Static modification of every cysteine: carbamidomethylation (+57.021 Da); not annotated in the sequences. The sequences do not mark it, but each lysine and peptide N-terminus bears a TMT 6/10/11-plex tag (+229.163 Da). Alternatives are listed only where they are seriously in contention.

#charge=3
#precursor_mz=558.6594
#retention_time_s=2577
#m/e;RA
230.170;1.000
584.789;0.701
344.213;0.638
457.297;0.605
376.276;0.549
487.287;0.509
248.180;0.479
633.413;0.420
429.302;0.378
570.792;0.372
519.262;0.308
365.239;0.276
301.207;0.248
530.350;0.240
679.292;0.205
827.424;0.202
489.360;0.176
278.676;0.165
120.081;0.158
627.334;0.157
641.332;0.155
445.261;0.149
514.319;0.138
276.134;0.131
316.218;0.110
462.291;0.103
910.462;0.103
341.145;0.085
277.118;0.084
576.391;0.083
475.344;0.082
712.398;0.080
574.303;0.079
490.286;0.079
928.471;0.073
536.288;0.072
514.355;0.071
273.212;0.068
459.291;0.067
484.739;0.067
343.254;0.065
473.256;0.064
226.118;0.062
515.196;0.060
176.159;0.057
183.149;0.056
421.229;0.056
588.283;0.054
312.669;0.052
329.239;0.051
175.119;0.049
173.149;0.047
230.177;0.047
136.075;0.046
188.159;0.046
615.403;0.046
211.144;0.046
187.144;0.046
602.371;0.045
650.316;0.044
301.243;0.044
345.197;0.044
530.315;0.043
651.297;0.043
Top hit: AWPQDTIGSLK - 0.99
Mods: only the fixed ones
Elemental formula: C71[13C]8H126N16[15N]2O21
Theoretical neutral mass: 1672.9554 Da
Intensity explained: 37%
Bond coverage: 9 of 10
Protein: Transmembrane and ubiquitin-like domain-containing protein 1 (Tmub1, Q53AQ4)
Residues: 118-128
Neutral mass: 1672.956 Da
Interpreted peaks: [(230.170, "tag ion"), (273.212, "a1"), (301.207, "b1"), (341.145, "int. PQD"), (365.239, "y5-NH3++"), (376.276, "y1"), (459.291, "a2"), (487.287, "b2"), (489.360, "y2"), (576.391, "y3"), (615.403, "y4-H2O"), (633.413, "y4"), (712.398, "b4"), (827.424, "b5"), (910.462, "b6-H2O"), (928.471, "b6")]

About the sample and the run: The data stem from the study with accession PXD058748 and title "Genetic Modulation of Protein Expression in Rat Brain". Material from Rattus norvegicus was analysed. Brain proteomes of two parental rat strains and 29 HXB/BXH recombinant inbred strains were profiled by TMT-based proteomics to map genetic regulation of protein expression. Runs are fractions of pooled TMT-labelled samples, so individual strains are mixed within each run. Sample details: material: whole brain. The enzyme used for digestion was trypsin. The peptide ions were fragmented by HCD; the mass spectrometer was Orbitrap Fusion.